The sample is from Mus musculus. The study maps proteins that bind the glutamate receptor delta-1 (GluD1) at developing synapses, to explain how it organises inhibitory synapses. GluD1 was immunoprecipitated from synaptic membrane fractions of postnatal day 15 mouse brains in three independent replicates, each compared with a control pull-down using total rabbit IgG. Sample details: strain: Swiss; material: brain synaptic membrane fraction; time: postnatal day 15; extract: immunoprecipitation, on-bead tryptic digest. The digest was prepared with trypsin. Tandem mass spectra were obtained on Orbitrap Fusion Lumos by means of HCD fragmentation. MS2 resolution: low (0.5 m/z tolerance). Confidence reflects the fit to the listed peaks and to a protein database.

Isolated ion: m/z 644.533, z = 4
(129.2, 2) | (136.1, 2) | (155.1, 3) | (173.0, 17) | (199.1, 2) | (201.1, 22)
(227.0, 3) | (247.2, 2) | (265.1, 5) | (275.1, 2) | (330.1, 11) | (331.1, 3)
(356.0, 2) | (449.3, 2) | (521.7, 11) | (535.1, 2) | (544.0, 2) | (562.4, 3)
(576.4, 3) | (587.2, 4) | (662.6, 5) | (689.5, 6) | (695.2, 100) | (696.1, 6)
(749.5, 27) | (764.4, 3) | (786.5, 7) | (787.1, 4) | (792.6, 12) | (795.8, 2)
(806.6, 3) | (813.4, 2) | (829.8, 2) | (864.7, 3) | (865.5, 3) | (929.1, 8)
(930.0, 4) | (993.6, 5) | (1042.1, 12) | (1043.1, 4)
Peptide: AEEYPEEAEEREESTSGFDKSR
Match probability: 0.90
Molecular formula: C106H159N29O46
Calculated monoisotopic mass: 2574.0994 Da
Intensity explained: 69%
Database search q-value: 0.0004
Protein's organism: Mus musculus
Stretches of unproven order: A1-E2, A8-E9, E10-R22
Marked peaks: {"136.1": "immonium Y", "173.0": "a2", "201.1": "b2", "330.1": "b3", "695.2": "y18+++", "749.5": "y19+++", "764.4": "y13++", "792.6": "y20+++", "864.7": "y15++", "929.1": "y16++", "993.6": "y17++", "1042.1": "y18++"}